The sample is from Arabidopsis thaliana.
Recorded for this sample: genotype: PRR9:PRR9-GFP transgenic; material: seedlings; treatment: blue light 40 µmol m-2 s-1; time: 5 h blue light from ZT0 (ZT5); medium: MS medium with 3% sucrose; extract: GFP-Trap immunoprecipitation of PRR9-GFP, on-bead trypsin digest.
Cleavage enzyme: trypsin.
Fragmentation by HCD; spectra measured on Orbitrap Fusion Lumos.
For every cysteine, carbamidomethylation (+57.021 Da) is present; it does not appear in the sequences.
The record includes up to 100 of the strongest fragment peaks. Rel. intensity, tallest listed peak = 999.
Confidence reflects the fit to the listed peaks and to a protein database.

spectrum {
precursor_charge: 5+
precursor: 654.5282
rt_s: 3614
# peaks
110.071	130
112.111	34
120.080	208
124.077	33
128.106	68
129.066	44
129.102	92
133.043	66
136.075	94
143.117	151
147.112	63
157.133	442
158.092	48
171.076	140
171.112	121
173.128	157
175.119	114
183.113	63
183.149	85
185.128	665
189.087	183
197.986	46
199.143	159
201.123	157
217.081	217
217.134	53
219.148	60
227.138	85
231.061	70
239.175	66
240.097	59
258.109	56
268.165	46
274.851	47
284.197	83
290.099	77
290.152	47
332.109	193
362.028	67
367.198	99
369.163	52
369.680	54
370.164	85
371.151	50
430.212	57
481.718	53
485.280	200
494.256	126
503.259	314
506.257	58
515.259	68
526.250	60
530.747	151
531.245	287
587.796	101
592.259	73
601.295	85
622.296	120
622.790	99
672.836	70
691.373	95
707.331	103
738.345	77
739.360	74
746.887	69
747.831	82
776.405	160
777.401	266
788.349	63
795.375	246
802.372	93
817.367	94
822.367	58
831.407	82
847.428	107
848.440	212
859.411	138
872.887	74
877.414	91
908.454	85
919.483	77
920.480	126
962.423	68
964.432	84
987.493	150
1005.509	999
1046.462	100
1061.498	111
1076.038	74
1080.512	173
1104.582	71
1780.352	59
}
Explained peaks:
y(9)	1005.51
b(2)	185.13
a(2)	157.13
y(9)^2	503.26
y(7)	795.38
int. TDD	332.11
y(9)-H2O	987.49
imm(H)	110.07
y(9)-H2O^2	494.26
y(1)-H2O	129.10
y(8)	908.45
y(5)	601.30
b(3)	284.20
int. SSD	290.10
y(6)	738.35
y(20)^2	1076.04
y(10)	1104.58
y(14)^2	746.89
y(1)	147.11
y(6)^2	369.68
int. PLG	268.17
Proposed peptide: LAVTDDTSSDLPHSTHVLSSTVPLGHSETHK
Match probability: 90%
Chemical formula: C139H222N40O51 | Error: +1.2 ppm | Matched intensity: 37% | Observed mass: 3267.605 Da | Order not fixed by the main ion series: L1-A2, T4-L11, P12-V17, L18-T21, S27-H30